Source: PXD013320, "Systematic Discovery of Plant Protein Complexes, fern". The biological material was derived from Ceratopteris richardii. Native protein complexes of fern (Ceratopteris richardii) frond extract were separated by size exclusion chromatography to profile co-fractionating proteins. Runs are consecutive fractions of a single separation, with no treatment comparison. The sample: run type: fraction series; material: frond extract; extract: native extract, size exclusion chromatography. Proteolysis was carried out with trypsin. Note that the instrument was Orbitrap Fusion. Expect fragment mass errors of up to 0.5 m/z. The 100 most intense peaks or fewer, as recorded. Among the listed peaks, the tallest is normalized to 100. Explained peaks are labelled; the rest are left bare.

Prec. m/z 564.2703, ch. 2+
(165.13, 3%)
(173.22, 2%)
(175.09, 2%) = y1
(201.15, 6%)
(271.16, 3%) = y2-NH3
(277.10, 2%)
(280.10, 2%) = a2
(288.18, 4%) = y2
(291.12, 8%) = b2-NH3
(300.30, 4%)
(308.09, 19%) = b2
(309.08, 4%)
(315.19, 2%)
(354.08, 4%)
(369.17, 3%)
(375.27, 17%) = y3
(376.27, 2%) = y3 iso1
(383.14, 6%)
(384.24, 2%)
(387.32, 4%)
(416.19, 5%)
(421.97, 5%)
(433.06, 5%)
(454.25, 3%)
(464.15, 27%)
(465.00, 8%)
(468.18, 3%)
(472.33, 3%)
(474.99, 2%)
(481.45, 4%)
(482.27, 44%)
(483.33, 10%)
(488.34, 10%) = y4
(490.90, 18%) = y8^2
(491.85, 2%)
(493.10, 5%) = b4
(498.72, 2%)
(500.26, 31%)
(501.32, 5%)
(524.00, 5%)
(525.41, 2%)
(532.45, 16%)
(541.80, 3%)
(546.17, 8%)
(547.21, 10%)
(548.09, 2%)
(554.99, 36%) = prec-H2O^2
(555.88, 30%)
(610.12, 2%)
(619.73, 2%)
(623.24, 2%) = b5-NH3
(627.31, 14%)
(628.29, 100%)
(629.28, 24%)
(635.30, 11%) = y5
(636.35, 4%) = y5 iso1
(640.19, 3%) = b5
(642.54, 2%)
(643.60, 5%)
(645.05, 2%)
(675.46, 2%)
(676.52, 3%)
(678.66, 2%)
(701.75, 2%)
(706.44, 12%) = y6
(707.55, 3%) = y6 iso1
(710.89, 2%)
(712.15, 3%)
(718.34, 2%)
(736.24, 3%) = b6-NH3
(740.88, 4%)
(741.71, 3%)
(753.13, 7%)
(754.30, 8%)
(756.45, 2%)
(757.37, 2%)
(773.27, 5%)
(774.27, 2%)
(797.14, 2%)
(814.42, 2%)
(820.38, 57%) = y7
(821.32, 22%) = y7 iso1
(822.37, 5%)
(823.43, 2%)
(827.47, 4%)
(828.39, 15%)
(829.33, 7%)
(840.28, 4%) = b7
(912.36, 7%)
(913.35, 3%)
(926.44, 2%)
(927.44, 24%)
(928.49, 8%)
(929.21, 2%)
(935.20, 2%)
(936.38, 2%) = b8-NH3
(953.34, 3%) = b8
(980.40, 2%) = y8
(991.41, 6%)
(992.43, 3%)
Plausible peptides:
1. FC[Carbamidomethyl]NAM[Oxidation]ISIR, 99%
Elemental formula: C47H78N14O14S2
Calculated mass: 1126.5263 Da
Error: -0.3 ppm
Share of listed intensity explained: 31%
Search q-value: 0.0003
Species: Ceratopteris richardii
Neutral mass: 1126.526 Da